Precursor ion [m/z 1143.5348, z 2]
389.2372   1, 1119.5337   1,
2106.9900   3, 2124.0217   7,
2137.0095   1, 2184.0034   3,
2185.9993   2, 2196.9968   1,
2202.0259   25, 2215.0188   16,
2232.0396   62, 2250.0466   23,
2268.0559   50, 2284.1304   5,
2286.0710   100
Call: not identified
Neutral mass: 2285.055 Da

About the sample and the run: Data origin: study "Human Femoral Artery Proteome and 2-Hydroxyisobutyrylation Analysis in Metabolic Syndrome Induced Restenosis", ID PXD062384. The analysed material came from Homo sapiens. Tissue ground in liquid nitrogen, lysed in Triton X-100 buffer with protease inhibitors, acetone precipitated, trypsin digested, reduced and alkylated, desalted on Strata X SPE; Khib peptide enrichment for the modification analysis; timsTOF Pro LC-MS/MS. The protein sample was treated with trypsin for digestion. Source instrument: timsTOF Pro. Where isotope peaks gave a fragment's charge, it was converted to its singly charged m/z.